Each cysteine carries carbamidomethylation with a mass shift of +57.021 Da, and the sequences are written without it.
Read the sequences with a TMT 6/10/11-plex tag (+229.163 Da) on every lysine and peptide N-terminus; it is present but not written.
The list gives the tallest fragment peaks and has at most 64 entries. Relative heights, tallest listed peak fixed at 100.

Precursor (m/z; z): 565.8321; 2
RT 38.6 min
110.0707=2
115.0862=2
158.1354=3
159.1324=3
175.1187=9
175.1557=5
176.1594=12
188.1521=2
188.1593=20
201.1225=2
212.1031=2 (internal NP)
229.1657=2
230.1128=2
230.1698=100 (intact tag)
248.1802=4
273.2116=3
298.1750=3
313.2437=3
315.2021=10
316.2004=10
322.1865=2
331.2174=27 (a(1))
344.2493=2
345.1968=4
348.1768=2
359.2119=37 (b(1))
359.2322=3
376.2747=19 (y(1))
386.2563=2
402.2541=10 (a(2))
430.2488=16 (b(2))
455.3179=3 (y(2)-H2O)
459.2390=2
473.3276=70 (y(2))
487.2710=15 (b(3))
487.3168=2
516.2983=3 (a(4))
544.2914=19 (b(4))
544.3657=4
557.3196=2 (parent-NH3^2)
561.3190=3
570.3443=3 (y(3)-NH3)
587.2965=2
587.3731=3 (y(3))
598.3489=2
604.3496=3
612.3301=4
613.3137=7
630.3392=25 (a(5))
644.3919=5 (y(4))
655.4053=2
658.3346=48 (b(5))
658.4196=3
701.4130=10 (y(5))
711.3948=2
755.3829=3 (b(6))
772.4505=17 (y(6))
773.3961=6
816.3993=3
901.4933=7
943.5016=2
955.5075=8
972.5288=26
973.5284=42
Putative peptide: EAGGNPK - 99%
Calculated monoisotopic mass: 1129.6497 Da; Precursor error: -0.1 ppm; Intensity explained: 65%; Cleavages seen: 6 of 6; Protein match: Talin-1 (TLN1, Q9Y490); Organism: Homo sapiens; Residues the ladder does not order: none

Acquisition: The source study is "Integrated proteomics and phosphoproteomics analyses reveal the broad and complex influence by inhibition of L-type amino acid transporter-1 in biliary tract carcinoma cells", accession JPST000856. This one is from Homo sapiens. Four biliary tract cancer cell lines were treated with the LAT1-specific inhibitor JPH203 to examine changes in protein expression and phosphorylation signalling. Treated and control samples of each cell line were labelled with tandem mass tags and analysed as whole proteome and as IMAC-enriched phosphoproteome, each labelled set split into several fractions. Recorded for this sample: strain: KKU-100; material: biliary tract cancer cells; extract: whole proteome. Digestion enzyme: trypsin. Analysis was carried out on Q Exactive.